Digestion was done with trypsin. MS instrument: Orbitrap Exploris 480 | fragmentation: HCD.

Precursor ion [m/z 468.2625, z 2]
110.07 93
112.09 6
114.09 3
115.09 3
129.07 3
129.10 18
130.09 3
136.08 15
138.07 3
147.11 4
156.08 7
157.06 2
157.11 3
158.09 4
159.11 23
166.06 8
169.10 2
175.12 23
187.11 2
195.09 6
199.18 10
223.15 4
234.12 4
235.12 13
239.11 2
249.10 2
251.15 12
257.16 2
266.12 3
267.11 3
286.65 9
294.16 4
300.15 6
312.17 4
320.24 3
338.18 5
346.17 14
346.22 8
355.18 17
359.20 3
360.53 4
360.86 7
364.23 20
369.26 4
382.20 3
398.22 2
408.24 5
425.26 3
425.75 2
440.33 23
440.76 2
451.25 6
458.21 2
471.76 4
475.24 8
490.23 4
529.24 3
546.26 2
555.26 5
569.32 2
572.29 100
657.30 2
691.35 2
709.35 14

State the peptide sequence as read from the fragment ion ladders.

Precursor m/z 468.2625, charge 2+, neutral mass 934.510 Da.

The y series is read from the C-terminus and starts from water plus a proton (19.018):
y1 175.12: +156.10 = R
y2 338.18: +163.06 = Y
y3 475.24: +137.06 = H
y4 572.29: +97.05 = P
y5 709.35: +137.06 = H
Taking the last y ion from MH+ leaves 226.17 = a mass that would fit L/I + L/I

Putting the steps together: <226.17>HPHYR. This is not a full sequence.

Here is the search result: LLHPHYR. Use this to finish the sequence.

226.17: LL, 226.168 by calculation
Its calculated mass is 934.514 Da, and the precursor gives 934.510.

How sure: near certain, 99%
Labelled peaks: Imm-H at 110.07, Imm-R-NH3 at 112.09, Imm-Y at 136.08, y1-H2O at 157.11, y1-NH3 at 158.09, y1 at 175.12, a2 at 199.18, internal-LH-CO at 223.15, internal-HP at 235.12, internal-LH at 251.15, y4(2+) at 286.65, y2 at 338.18, b3-H2O at 346.22, y5(2+) at 355.18, b3 at 364.23, y3-NH3 at 458.21, y3 at 475.24, y4-NH3 at 555.26, y4 at 572.29, y5 at 709.35